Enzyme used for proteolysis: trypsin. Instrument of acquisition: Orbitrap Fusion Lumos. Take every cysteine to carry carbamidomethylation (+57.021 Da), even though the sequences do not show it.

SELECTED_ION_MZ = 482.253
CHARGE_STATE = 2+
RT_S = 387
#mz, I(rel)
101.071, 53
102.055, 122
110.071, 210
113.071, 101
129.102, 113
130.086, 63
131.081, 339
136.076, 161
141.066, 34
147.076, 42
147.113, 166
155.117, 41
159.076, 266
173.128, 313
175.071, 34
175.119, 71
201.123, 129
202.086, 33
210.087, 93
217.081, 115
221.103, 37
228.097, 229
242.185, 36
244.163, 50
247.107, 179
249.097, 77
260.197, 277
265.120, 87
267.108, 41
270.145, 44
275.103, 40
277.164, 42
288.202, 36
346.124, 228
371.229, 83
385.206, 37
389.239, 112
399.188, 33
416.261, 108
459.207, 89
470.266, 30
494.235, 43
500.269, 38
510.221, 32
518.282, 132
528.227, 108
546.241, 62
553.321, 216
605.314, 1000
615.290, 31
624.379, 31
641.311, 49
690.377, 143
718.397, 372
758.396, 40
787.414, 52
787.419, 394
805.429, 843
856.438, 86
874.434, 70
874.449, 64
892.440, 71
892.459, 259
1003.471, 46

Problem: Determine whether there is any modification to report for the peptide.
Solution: No, nothing to report.

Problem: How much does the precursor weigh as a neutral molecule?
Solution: The neutral mass is 962.491 Da, from (m/z − 1.00728) × 2.

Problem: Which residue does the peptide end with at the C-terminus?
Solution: It is lysine (K).

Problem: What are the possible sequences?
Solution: ASSLSEELK
Probability: 99%

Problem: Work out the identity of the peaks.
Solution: 102.055 = imm(E); 129.102 = y1-H2O; 130.086 = y1-NH3; 131.081 = a2; 141.066 = b2-H2O; 147.076 = int SS-CO; 147.113 = y1; 159.076 = b2; 173.128 = int SL-CO; 175.071 = int SS; 201.123 = int SL; 217.081 = int SE; 228.097 = b3-H2O; 242.185 = y2-H2O; 260.197 = y2; 346.124 = int SEE; 371.229 = y3-H2O; 389.239 = y3; 459.207 = int LSEE; 500.269 = y4-H2O; 518.282 = y4; 605.314 = y5; 718.397 = y6; 787.419 = y7-H2O; 805.429 = y7; 874.449 = y8-H2O; 892.459 = y8
Probable second peptide in the scan: EYQDLQHLDNEESDHHQLR [z=5] - 175.119 = y1; 288.202 = y2; 416.261 = y3; 553.321 = y4; 690.377 = y5; 892.440 = y7